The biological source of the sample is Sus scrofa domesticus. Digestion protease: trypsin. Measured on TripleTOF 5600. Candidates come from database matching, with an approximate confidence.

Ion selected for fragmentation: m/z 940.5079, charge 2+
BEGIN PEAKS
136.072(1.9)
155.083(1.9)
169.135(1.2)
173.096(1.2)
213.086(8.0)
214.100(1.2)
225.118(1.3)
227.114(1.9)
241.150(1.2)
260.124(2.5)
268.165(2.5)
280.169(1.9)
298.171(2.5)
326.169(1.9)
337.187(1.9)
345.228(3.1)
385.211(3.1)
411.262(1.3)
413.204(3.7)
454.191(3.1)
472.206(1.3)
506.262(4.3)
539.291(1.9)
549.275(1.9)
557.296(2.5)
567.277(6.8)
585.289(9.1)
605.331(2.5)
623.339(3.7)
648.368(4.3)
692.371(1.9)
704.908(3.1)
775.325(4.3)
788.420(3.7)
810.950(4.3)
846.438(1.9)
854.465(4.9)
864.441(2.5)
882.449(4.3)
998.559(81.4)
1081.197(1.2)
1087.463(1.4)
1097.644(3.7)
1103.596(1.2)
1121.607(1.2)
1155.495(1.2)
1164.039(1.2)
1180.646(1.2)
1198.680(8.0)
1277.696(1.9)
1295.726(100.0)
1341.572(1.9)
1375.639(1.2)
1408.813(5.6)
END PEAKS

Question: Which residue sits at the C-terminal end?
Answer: R, arginine.

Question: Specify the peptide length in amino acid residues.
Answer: Number of residues: 19.

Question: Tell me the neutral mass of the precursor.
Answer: The neutral mass is 1879.001 Da, from (m/z − 1.00728) × 2.

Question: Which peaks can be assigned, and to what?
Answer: 345.23 is y3 +AVR | 788.42 is y8 | 998.56 is y10 +PL | 1097.64 is y11 +V | 1198.68 is y12 +T | 1295.73 is y13 +P | 648.37 is y13++ | 1408.81 is y14 +L | 704.91 is y14++ | 810.95 is y16++ +PD | 854.47 is y17++ +S | 260.12 is b3 +TAS | 472.21 is b5 +PD | 585.29 is b6 +L | 882.45 is b9 +PTV | 1180.65 is y12-H2O | 1277.70 is y13-H2O | 155.08 is b2-H2O | 454.19 is b5-H2O | 567.28 is b6-H2O | 864.44 is b9-H2O | 557.30 is a6 | 213.09 is PD internal | 268.17 is PLG internal | 326.17 is PDL internal | 411.26 is LPTV internal | 413.20 is SPDL internal | 623.34 is PDLPTV internal

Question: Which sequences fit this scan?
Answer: TASPDLPTVPLGSAVEAVR
Assignment confidence: firm, 99%
Other contenders: none

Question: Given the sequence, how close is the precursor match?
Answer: m/z calculated: 940.5098. Resulting error: -2.0 ppm.

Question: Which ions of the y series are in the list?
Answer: y3, y8, y10, y11, y12, y13, y14, y16 and y17.

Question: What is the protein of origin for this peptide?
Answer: MICOS complex subunit MIC60 (A0A481C5P1), residues 582 to 600 (not unique: other genes encoding it, 14).